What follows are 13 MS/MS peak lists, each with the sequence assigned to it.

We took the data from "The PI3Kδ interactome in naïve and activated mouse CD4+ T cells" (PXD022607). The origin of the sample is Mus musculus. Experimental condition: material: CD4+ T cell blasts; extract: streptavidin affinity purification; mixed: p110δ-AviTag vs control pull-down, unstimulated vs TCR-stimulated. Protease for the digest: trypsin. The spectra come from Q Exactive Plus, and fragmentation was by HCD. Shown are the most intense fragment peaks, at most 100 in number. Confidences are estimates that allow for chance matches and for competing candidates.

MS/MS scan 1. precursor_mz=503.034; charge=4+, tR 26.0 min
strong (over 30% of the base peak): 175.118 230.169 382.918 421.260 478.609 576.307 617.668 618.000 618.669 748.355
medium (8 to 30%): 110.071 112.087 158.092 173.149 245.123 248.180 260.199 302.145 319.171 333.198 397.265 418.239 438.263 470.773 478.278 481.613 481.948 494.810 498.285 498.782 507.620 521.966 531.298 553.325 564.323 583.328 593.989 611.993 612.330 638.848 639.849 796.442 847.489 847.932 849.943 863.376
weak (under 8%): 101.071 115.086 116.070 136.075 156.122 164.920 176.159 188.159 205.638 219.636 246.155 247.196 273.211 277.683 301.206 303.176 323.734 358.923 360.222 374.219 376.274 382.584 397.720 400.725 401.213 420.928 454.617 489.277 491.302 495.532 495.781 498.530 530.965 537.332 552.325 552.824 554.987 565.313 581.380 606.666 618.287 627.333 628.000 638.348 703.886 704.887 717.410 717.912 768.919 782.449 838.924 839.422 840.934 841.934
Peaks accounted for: 175.118 = y1 +R | 319.171 = y3 +GS | 418.239 = y4 +V | 489.277 = y5 +A | 576.307 = y6 +S | 748.355 = y8 +GD | 863.376 = y9 +D | 382.918 = b4(3+) | 421.260 = b5(3+) +D | 717.410 = b7(2+) +GD | 478.609 = b7(3+) | 507.620 = b8(3+) +S | 796.442 = b9(2+) +A | 531.298 = b9(3+) | 564.323 = b10(3+) +V | 583.328 = b11(3+) +G | 158.092 = y1-NH3 | 245.123 = y2-NH3 | 302.145 = y3-NH3 | 401.213 = y4-NH3 | 498.530 = prec-H2O(4+) | 498.782 = prec-NH3(4+) | 112.087 = Imm-R-NH3 | 230.169 = whole tag
Peptide: [+229.1629]-SK[+229.1629]K[+229.1629]DDGDSAVGSR
Est. probability: 99%
Alternatives: none

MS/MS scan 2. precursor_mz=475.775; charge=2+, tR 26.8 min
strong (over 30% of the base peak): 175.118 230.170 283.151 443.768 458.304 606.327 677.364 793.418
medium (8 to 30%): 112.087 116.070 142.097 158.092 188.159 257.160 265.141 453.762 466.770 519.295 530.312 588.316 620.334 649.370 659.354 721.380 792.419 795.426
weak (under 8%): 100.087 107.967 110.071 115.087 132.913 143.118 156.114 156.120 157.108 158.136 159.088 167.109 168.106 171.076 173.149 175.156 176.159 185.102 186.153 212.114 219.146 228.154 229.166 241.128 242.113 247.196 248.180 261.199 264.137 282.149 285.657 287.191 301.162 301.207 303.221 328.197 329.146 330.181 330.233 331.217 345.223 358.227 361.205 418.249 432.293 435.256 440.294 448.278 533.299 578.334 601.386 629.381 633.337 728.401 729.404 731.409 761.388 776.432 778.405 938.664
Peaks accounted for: 175.118 = y1 +R | 345.223 = y3 +AV | 533.299 = y5 +TS | 620.334 = y6 +S | 331.217 = b1 +[+229.1629]-T | 418.249 = b2 +S | 519.295 = b3 +T | 606.327 = b4 +S | 677.364 = b5 +A | 776.432 = b6 +V | 157.108 = y1-H2O | 158.092 = y1-NH3 | 257.160 = y2-NH3 | 328.197 = y3-NH3 | 588.316 = b4-H2O | 659.354 = b5-H2O | 303.221 = a1 | 578.334 = a4 | 649.370 = a5 | 466.770 = prec-H2O(2+) | 112.087 = Imm-R-NH3 | 230.170 = whole tag
Peptide: [+229.1629]-TSTSAVR
Est. probability: 99%
Alternatives: none

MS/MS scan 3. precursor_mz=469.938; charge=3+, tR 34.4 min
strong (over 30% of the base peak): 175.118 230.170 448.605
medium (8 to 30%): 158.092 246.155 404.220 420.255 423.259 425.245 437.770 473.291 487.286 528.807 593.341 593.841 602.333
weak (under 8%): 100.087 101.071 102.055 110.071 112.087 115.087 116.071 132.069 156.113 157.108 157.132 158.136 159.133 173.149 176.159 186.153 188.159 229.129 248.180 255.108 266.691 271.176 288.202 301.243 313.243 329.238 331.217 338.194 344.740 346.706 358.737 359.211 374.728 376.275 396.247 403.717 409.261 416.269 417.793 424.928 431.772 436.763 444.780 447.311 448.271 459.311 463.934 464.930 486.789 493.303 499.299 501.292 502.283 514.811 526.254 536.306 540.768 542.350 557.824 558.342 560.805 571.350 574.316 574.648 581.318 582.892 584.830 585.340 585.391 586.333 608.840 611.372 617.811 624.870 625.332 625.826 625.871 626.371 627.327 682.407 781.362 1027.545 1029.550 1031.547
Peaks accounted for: 175.118 = y1 +R | 288.202 = y2 +L | 359.211 = b1 +[+229.1629]-E | 358.737 = b2(2+) +K[+229.1629] | 423.259 = b3(2+) +E | 487.286 = b4(2+) +Q | 560.805 = b5(2+) +M[+15.9949] | 157.108 = y1-H2O | 158.092 = y1-NH3 | 271.176 = y2-NH3 | 499.299 = y4-CH4SO | 608.840 = b6-NH3(2+) | 331.217 = a1 | 448.605 = prec-CH4SO(3+) | 463.934 = prec-H2O(3+) | 101.071 = Imm-Q | 102.055 = Imm-E | 112.087 = Imm-R-NH3 | 230.170 = whole tag
Peptide: [+229.1629]-EK[+229.1629]EQM[+15.9949]LR
Est. probability: 98%
Alternatives: none

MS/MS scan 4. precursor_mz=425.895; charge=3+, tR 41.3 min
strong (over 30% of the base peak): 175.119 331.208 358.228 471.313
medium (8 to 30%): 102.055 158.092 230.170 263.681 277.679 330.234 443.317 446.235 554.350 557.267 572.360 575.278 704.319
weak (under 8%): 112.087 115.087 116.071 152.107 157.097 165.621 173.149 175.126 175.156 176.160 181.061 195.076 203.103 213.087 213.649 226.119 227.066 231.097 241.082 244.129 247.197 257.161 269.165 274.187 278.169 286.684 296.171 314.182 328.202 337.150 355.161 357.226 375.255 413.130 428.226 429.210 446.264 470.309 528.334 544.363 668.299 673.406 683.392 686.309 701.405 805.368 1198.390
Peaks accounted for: 175.119 = y1 +R | 274.187 = y2 +V | 331.208 = y3 +G | 446.235 = y4 +D | 575.278 = y5 +E | 704.319 = y6 +E | 805.368 = y7 +T | 358.228 = b1 +[+229.1629]-Q | 471.313 = b2 +L | 572.360 = b3 +T | 701.405 = b4 +E | 158.092 = y1-NH3 | 257.161 = y2-NH3 | 314.182 = y3-NH3 | 428.226 = y4-H2O | 429.210 = y4-NH3 | 557.267 = y5-H2O | 686.309 = y6-H2O | 554.350 = b3-H2O | 683.392 = b4-H2O | 330.234 = a1 | 443.317 = a2 | 544.363 = a3 | 673.406 = a4 | 157.097 = internal GV | 203.103 = internal TE-CO | 213.087 = internal TE-H2O | 231.097 = internal TE | 102.055 = Imm-E | 112.087 = Imm-R-NH3 | 230.170 = whole tag
Peptide: [+229.1629]-QLTEEDGVR
Est. probability: 99%
Alternatives: none

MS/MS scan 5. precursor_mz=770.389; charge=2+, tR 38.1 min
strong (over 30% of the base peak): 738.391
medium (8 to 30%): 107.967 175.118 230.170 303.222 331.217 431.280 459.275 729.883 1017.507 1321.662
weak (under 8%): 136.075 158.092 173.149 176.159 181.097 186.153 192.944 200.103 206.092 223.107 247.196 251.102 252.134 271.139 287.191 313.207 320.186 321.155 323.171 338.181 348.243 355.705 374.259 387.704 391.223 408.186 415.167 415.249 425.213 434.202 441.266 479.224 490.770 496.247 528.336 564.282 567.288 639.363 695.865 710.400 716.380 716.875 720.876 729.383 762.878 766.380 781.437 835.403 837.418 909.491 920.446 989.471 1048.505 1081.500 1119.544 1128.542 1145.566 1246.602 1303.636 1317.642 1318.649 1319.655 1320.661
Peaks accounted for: 175.118 = y1 +R | 338.181 = y2 +Y | 425.213 = y3 +S | 496.247 = y4 +A | 567.288 = y5 +A | 766.380 = y7 +AQ | 837.418 = y8 +A | 1081.500 = y10 +PM[+15.9949] | 331.217 = b1 +[+229.1629]-T | 459.275 = b2 +Q | 158.092 = y1-NH3 | 321.155 = y2-NH3 | 408.186 = y3-NH3 | 479.224 = y4-NH3 | 1017.507 = y10-CH4SO | 1145.566 = y11-CH4SO | 441.266 = b2-H2O | 639.363 = b4-CH4SO | 710.400 = b5-CH4SO | 781.437 = b6-CH4SO | 909.491 = b7-CH4SO | 303.222 = a1 | 431.280 = a2 | 528.336 = a3 | 738.391 = prec-CH4SO(2+) | 271.139 = internal AAQ | 136.075 = Imm-Y | 230.170 = whole tag
Peptide: [+229.1629]-TQPM[+15.9949]AAQAASYR
Est. probability: 99%
Alternatives: none

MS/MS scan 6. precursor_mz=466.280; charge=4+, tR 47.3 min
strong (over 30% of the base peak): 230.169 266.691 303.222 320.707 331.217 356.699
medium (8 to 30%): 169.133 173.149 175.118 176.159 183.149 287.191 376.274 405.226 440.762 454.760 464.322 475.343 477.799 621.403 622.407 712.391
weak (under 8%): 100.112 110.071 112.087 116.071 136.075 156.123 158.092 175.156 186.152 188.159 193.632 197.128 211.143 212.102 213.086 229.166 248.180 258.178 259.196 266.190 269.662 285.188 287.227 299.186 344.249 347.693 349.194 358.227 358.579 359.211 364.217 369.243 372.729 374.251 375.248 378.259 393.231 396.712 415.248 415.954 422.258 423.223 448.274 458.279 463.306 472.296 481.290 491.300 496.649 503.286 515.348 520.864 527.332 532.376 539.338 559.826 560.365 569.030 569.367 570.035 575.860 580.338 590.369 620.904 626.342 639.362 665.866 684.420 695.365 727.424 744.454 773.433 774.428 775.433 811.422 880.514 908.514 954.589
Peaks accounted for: 175.118 = y1 +R | 532.376 = y2 +K[+229.1629] | 266.691 = y2(2+) | 744.454 = y4 +PD | 372.729 = y4(2+) | 954.589 = y6 +PI | 477.799 = y6(2+) | 527.332 = y7(2+) +V | 575.860 = y8(2+) +P | 299.186 = b3(2+) +[+229.1629]-RPN | 712.391 = b4 +D | 356.699 = b4(2+) | 405.226 = b5(2+) +P | 908.514 = b6 +V | 454.760 = b6(2+) | 503.286 = b7(2+) +P | 559.826 = b8(2+) +I | 665.866 = b10(2+) +PD | 158.092 = y1-NH3 | 515.348 = y2-NH3 | 258.178 = y2-NH3(2+) | 727.424 = y4-NH3 | 364.217 = y4-NH3(2+) | 580.338 = b3-NH3 | 695.365 = b4-NH3 | 347.693 = b4-H2O(2+) | 396.712 = b5-NH3(2+) | 569.367 = a3 | 880.514 = a6 | 423.223 = internal PIPD | 112.087 = Imm-R-NH3 | 230.169 = whole tag
Peptide: [+229.1629]-RPNDPVPIPDK[+229.1629]R
Est. probability: 99%
Alternatives: none

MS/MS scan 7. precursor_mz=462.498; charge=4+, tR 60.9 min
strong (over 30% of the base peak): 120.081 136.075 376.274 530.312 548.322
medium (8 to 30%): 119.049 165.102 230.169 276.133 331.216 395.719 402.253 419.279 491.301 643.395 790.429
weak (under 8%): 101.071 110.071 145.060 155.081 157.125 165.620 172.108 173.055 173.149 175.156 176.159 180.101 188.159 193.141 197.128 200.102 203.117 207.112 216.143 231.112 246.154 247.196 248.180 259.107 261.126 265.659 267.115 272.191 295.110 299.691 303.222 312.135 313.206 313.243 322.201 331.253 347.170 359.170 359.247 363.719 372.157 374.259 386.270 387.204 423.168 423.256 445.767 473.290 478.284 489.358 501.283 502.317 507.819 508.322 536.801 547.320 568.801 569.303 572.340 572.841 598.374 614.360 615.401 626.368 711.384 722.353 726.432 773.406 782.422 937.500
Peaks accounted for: 376.274 = y1 +K[+229.1629] | 491.301 = y2 +D | 246.154 = y2(2+) | 548.322 = y3 +G | 711.384 = y4 +Y | 782.422 = y5 +A | 331.216 = b1 +[+229.1629]-T | 402.253 = b2 +A | 530.312 = b3 +Q | 643.395 = b4 +I | 790.429 = b5 +M[+15.9949] | 937.500 = b6 +F | 359.247 = y1-NH3 | 473.290 = y2-H2O | 265.659 = y3-H2O(2+) | 626.368 = b4-NH3 | 726.432 = b5-CH4SO | 773.406 = b5-NH3 | 303.222 = a1 | 374.259 = a2 | 502.317 = a3 | 615.401 = a4 | 145.060 = internal GD-CO | 172.108 = internal AQ-CO | 173.055 = internal GD | 200.102 = internal AQ | 261.126 = internal IM[+15.9949] | 267.115 = internal M[+15.9949]F-CO | 276.133 = internal FQ | 295.110 = internal M[+15.9949]F | 347.170 = internal FQA | 423.168 = internal M[+15.9949]FQ | 101.071 = Imm-Q | 120.081 = Imm-F | 136.075 = Imm-Y | 230.169 = whole tag
Peptide: [+229.1629]-TAQIM[+15.9949]FQAYGDK[+229.1629]
Est. probability: 99%
Alternatives: none

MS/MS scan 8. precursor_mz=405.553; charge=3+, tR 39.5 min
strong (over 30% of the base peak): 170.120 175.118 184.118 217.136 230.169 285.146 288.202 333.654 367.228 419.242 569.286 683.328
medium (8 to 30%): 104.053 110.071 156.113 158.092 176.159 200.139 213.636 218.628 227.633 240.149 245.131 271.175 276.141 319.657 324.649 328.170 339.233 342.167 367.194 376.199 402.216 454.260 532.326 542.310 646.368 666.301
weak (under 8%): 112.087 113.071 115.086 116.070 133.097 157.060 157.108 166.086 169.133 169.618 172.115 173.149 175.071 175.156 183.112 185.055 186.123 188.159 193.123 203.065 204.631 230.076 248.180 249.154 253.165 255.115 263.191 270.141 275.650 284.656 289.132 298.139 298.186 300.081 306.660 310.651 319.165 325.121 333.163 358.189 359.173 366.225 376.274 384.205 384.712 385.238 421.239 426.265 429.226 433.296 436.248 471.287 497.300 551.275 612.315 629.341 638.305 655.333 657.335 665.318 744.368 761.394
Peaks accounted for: 175.118 = y1 +R | 288.202 = y2 +I | 419.242 = y3 +M | 532.326 = y4 +I | 646.368 = y5 +N | 761.394 = y6 +D | 367.228 = b1 +[+229.1629]-H | 184.118 = b1(2+) | 454.260 = b2 +S | 227.633 = b2(2+) | 569.286 = b3 +D | 285.146 = b3(2+) | 683.328 = b4 +N | 342.167 = b4(2+) | 157.108 = y1-H2O | 158.092 = y1-NH3 | 271.175 = y2-NH3 | 402.216 = y3-NH3 | 629.341 = y5-NH3 | 744.368 = y6-NH3 | 436.248 = b2-H2O | 218.628 = b2-H2O(2+) | 551.275 = b3-H2O | 276.141 = b3-H2O(2+) | 665.318 = b4-H2O | 666.301 = b4-NH3 | 333.163 = b4-H2O(2+) | 333.654 = b4-NH3(2+) | 339.233 = a1 | 426.265 = a2 | 655.333 = a4 | 175.071 = internal SD-CO | 185.055 = internal SD-H2O | 203.065 = internal SD | 217.136 = internal IM-CO | 230.076 = internal DN | 245.131 = internal IM | 359.173 = internal NIM | 104.053 = Imm-M | 110.071 = Imm-H | 112.087 = Imm-R-NH3 | 230.169 = whole tag
Peptide: [+229.1629]-HSDNIMIR
Est. probability: 99%
Alternatives: none

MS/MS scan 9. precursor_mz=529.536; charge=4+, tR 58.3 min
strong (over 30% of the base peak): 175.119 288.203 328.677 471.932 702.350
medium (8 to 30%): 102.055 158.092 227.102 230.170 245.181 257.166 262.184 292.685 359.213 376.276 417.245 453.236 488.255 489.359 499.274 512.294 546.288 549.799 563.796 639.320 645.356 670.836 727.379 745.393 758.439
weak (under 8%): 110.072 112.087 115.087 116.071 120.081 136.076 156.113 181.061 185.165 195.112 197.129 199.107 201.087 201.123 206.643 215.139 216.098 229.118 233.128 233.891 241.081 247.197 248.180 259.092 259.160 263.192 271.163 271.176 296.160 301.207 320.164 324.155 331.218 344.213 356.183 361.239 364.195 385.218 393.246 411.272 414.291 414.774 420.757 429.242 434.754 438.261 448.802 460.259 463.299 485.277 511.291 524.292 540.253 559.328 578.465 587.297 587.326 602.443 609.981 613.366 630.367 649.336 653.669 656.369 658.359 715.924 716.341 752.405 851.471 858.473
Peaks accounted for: 175.119 = y1 +R | 288.203 = y2 +I | 417.245 = y3 +E | 546.288 = y4 +E | 645.356 = y5 +V | 758.439 = y6 +L | 471.932 = y11(3+) | 359.213 = b1 +[+229.1629]-E | 488.255 = b2 +E | 587.326 = b3 +V | 702.350 = b4 +D | 453.236 = b9(3+) | 609.981 = b13(3+) | 158.092 = y1-NH3 | 271.176 = y2-NH3 | 670.836 = b9-NH3(2+) | 727.379 = b10-NH3(2+) | 331.218 = a1 | 460.259 = a2 | 559.328 = a3 | 201.123 = internal EV-CO | 229.118 = internal EV | 241.081 = internal EE-H2O | 259.092 = internal EE | 102.055 = Imm-E | 112.087 = Imm-R-NH3 | 230.170 = whole tag
Peptide: [+229.1629]-EEVDVRREDLVEEIR
Est. probability: 99%
Alternatives: none

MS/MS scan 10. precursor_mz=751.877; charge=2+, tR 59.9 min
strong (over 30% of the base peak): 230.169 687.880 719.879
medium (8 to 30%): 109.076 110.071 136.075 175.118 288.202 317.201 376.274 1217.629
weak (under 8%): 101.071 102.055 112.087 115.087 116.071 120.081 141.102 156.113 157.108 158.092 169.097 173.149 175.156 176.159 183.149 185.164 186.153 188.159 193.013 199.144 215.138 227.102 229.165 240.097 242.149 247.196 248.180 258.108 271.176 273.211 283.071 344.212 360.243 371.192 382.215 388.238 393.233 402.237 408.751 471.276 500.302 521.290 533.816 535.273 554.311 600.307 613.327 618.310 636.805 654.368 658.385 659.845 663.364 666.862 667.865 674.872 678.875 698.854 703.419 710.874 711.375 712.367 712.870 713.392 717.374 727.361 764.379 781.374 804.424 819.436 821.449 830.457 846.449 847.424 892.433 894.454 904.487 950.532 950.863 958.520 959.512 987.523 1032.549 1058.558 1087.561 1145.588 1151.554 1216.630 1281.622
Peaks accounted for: 175.118 = y1 +R | 288.202 = y2 +L | 658.385 = y5 +IQE | 821.449 = y6 +Y | 317.201 = b1 +[+229.1629]-S | 388.238 = b2 +A | 535.273 = b3 +M[+15.9949] | 157.108 = y1-H2O | 158.092 = y1-NH3 | 271.176 = y2-NH3 | 804.424 = y6-NH3 | 904.487 = y7-CH4SO | 471.276 = b3-CH4SO | 618.310 = b4-CH4SO | 781.374 = b5-CH4SO | 894.454 = b6-CH4SO | 1151.554 = b8-CH4SO | 360.243 = a2 | 719.879 = prec-CH4SO(2+) | 101.071 = Imm-Q | 102.055 = Imm-E | 112.087 = Imm-R-NH3 | 136.075 = Imm-Y | 230.169 = whole tag
Peptide: [+229.1629]-SAM[+15.9949]M[+15.9949]YIQELR
Est. probability: 99%
Alternatives: none

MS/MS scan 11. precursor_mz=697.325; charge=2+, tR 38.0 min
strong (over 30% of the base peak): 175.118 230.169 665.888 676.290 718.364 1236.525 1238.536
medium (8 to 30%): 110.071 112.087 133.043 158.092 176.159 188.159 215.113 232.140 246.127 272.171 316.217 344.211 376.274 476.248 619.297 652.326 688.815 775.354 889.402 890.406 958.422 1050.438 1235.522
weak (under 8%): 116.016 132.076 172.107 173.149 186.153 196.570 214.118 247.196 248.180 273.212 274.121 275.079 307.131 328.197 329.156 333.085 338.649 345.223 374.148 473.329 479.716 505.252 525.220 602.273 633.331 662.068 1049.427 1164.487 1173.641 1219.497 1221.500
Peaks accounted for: 175.118 = y1 +R | 232.140 = y2 +G | 345.223 = y3 +I | 505.252 = y4 +C[+57.0215] | 619.297 = y5 +N | 718.364 = y6 +V | 890.406 = y8 +GD | 1050.438 = y9 +C[+57.0215] | 344.211 = b1 +[+229.1629]-N | 676.290 = b4 +C[+57.0215]GD | 775.354 = b5 +V | 889.402 = b6 +N | 1049.427 = b7 +C[+57.0215] | 158.092 = y1-NH3 | 215.113 = y2-NH3 | 328.197 = y3-NH3 | 602.273 = y5-NH3 | 316.217 = a1 | 476.248 = a2 | 688.815 = prec-NH3(2+) | 214.118 = internal VN | 246.127 = internal C[+57.0215]I-CO | 274.121 = internal C[+57.0215]I | 275.079 = internal NC[+57.0215] | 333.085 = internal C[+57.0215]GD | 374.148 = internal VNC[+57.0215] | 112.087 = Imm-R-NH3 | 133.043 = Imm-C(cam) | 230.169 = whole tag
Peptide: [+229.1629]-NC[+57.0215]GDVNC[+57.0215]IGR
Est. probability: 99%
Alternatives: none

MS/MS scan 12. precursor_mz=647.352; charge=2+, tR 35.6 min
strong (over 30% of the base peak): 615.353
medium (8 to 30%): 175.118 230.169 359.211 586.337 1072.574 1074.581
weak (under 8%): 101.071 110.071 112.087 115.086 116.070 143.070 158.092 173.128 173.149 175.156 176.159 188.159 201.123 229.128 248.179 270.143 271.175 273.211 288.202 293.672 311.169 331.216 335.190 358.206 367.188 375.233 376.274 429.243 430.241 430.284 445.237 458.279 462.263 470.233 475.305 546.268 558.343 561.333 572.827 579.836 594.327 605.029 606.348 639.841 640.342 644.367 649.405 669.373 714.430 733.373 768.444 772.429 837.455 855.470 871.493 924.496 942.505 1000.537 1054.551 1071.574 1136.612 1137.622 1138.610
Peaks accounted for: 175.118 = y1 +R | 288.202 = y2 +L | 375.233 = y3 +S | 462.263 = y4 +S | 561.333 = y5 +V | 359.211 = b1 +[+229.1629]-E | 458.279 = b2 +V | 586.337 = b3 +Q | 733.373 = b4 +M[+15.9949] | 158.092 = y1-NH3 | 271.175 = y2-NH3 | 358.206 = y3-NH3 | 445.237 = y4-NH3 | 644.367 = y6-CH4SO | 772.429 = y7-CH4SO | 871.493 = y8-CH4SO | 669.373 = b4-CH4SO | 768.444 = b5-CH4SO | 855.470 = b6-CH4SO | 942.505 = b7-CH4SO | 331.216 = a1 | 430.284 = a2 | 558.343 = a3 | 615.353 = prec-CH4SO(2+) | 101.071 = Imm-Q | 112.087 = Imm-R-NH3 | 230.169 = whole tag
Peptide: [+229.1629]-EVQM[+15.9949]VSSLR
Est. probability: 99%
Alternatives: none

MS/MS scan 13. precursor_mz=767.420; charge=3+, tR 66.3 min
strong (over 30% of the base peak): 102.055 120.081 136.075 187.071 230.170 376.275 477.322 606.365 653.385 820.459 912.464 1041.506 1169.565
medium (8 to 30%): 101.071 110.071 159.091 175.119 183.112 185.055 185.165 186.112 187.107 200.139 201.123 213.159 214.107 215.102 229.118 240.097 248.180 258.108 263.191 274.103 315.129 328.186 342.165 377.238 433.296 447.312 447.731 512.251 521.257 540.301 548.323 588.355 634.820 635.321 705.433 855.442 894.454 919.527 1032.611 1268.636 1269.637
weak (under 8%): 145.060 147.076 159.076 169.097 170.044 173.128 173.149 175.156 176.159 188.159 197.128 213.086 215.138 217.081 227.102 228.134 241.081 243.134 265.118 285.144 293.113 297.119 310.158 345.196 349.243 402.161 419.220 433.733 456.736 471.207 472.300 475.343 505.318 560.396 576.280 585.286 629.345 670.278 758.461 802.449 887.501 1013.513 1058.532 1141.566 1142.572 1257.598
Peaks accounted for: 376.275 = y1 +K[+229.1629] | 477.322 = y2 +T | 606.365 = y3 +E | 705.433 = y4 +V | 820.459 = y5 +D | 919.527 = y6 +V | 1032.611 = y7 +L | 377.238 = b1 +[+229.1629]-F | 540.301 = b2 +Y | 653.385 = b3 +L | 855.442 = b5 +DS | 912.464 = b6 +G | 1041.506 = b7 +E | 1169.565 = b8 +Q | 1268.636 = b9 +V | 588.355 = y3-H2O | 802.449 = y5-H2O | 894.454 = b6-H2O | 349.243 = a1 | 1013.513 = a7 | 1141.566 = a8 | 145.060 = internal SG | 159.076 = internal GE-CO | 185.165 = internal VL-CO | 187.071 = internal GE | 187.107 = internal VD-CO | 200.139 = internal QV-CO | 201.123 = internal LD-CO | 213.159 = internal VL | 215.102 = internal VD | 228.134 = internal QV | 229.118 = internal LD | 240.097 = internal EQ-H2O | 258.108 = internal EQ | 274.103 = internal SGE | 297.119 = internal GEQ-H2O | 315.129 = internal GEQ | 328.186 = internal LVD | 402.161 = internal SGEQ | 101.071 = Imm-Q | 102.055 = Imm-E | 120.081 = Imm-F | 136.075 = Imm-Y | 230.170 = whole tag | 1142.572 = a8 13C | 1269.637 = b9 13C
Peptide: [+229.1629]-FYLDSGEQVLVDVETK[+229.1629]
Est. probability: 99%
Alternatives: none